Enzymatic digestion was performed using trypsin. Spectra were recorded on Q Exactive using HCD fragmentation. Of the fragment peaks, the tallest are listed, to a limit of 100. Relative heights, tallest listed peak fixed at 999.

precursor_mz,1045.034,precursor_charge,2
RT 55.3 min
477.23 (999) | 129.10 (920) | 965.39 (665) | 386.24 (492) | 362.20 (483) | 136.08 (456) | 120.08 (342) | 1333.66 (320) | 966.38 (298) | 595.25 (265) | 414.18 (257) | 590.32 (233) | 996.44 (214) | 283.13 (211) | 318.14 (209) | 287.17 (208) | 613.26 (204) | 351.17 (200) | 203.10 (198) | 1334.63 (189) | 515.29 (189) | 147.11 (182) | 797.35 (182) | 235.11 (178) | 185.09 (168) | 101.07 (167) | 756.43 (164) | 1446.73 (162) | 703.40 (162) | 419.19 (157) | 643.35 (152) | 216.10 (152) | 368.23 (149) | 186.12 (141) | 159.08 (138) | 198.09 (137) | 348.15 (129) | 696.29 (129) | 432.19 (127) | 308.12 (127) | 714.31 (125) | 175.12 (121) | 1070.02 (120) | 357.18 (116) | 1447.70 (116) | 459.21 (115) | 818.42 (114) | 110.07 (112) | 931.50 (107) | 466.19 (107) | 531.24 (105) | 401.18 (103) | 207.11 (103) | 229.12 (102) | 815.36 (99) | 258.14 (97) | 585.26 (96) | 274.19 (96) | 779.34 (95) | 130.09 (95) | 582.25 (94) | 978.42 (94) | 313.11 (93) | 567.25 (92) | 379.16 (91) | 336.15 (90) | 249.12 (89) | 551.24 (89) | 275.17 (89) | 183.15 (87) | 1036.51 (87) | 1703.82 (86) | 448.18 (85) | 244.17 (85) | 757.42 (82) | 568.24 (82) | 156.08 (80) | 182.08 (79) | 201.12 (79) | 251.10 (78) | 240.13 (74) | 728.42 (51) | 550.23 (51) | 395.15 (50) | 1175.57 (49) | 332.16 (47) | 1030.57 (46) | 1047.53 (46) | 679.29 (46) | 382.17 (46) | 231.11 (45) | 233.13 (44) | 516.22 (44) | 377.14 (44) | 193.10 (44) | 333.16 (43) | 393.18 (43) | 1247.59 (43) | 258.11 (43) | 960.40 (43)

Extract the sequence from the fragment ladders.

Precursor m/z = 1045.034, charge = 2+, neutral mass = 2088.053 Da.

y ladder (C-terminus first), start = water + proton (19.018):
y1 147.11: +128.09 = K
y2 275.17: +128.06 = Q
y3 362.20: +87.03 = S
y4 477.23: +115.03 = tentatively D
y5 590.32: +113.09 = L/I
y6 703.40: +113.08 = L/I
y7 818.42: +115.02 = D
y8 931.50: +113.08 = L/I
y10 1175.57: +244.07 = a gap, perhaps D + E, or M(+15.99) + P
y? 1333.66: +158.09 = residues not identified by this step
y? 1446.73: +113.07 = L/I
y? 1703.82: +257.09 = a gap, perhaps E + Q
Gap from the last y ion to MH+: 385.24 = residues not identified by this step

b series read N-terminus first; origin at a proton (1.007):
b2 159.08: +158.07 = a gap, perhaps A + S, or G + T
b3 287.17: +128.09 = K
b4 386.24: +99.07 = V
b5 515.29: +129.05 = E
b6 643.35: +128.06 = Q
b7 756.43: +113.08 = L/I

Putting the steps together: [158.07]KVEQL[158.09][244.07]LDLL[115.03]SQK. This is not a full sequence. Each L may be isoleucine.

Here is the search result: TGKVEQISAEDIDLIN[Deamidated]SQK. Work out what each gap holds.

TG accounts for the 158.07 gap (calc. 158.069).
SA accounts for the 158.09 gap (calc. 158.069).
ED accounts for the 244.07 gap (calc. 244.070).
N[Deamidated] accounts for the 115.03 gap (calc. 115.027).
Calculated mass 2088.059 Da; observed 2088.053 Da.

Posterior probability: 99%
Fragment annotation: imm Q at 101.07, y1-H2O at 129.10, y1-NH3 at 130.09, y1 at 147.11, b2 at 159.08, y2-NH3 at 258.14, y2 at 275.17, b3 at 287.17, int VEQ at 357.18, y3 at 362.20, b4-H2O at 368.23, b4 at 386.24, y4-H2O at 459.21, y4 at 477.23, b5 at 515.29, y5 at 590.32, b6 at 643.35, y6 at 703.40, b7 at 756.43, y7 at 818.42, y8 at 931.50, parent-NH3^2 at 1036.51, y10 at 1175.57, y12 at 1333.66, y13 at 1446.73, y15 at 1703.82